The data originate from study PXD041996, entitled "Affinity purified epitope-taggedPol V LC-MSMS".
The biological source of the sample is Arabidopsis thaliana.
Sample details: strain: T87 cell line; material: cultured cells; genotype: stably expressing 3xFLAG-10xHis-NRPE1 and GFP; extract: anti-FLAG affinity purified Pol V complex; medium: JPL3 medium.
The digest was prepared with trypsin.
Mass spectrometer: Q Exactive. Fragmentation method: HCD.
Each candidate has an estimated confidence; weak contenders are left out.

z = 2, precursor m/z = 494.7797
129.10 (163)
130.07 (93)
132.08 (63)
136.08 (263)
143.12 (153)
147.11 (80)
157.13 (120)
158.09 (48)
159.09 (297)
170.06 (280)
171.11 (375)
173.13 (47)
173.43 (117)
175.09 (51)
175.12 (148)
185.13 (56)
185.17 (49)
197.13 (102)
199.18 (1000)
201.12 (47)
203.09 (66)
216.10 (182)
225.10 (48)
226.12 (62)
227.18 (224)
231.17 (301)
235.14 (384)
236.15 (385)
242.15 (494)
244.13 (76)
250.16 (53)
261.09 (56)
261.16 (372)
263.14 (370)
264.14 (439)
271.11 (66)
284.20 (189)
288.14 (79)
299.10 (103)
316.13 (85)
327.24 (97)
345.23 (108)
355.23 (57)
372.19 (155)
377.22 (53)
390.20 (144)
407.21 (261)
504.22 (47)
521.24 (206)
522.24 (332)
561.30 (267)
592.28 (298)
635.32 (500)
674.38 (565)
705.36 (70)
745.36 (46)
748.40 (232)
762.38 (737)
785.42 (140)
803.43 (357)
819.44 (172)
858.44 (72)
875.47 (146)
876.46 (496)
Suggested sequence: LLGLAMENK [0.99]
Modified residues: none; Elemental formula: C43H77N11O13S; Calculated monoisotopic mass: 987.5423 Da; Precursor mass error: +2.6 ppm; Matched intensity: 30%; Bonds covered: 8 of 8; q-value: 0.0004; Measured neutral mass: 987.545 Da
Fragment matches:
129.10 (163) = y1-H2O
130.07 (93) = none
132.08 (63) = none
136.08 (263) = none
143.12 (153) = none
147.11 (80) = y1
157.13 (120) = none
158.09 (48) = none
159.09 (297) = none
170.06 (280) = none
171.11 (375) = none
173.13 (47) = none
173.43 (117) = none
175.09 (51) = none
175.12 (148) = none
185.13 (56) = none
185.17 (49) = none
197.13 (102) = none
199.18 (1000) = a2
201.12 (47) = none
203.09 (66) = none
216.10 (182) = none
225.10 (48) = none
226.12 (62) = none
227.18 (224) = b2
231.17 (301) = none
235.14 (384) = none
236.15 (385) = none
242.15 (494) = none
244.13 (76) = y2-NH3
250.16 (53) = none
261.09 (56) = none
261.16 (372) = y2
263.14 (370) = none
264.14 (439) = none
271.11 (66) = none
284.20 (189) = b3
288.14 (79) = none
299.10 (103) = none
316.13 (85) = none
327.24 (97) = none
345.23 (108) = none
355.23 (57) = none
372.19 (155) = y3-H2O
377.22 (53) = none
390.20 (144) = y3
407.21 (261) = none
504.22 (47) = none
521.24 (206) = y4
522.24 (332) = none
561.30 (267) = none
592.28 (298) = y5
635.32 (500) = none
674.38 (565) = none
705.36 (70) = y6
745.36 (46) = y7-NH3
748.40 (232) = none
762.38 (737) = y7
785.42 (140) = none
803.43 (357) = none
819.44 (172) = none
858.44 (72) = y8-NH3
875.47 (146) = y8
876.46 (496) = none
Apparently also in the isolation window: LGALIDTMR/2 at m/z 495.28, with b2 171.11, y1 175.12, b3 242.15, b4 355.23, y3 407.21, y4 522.24, y5 635.32, y6 748.40, y7 819.44, y8 876.46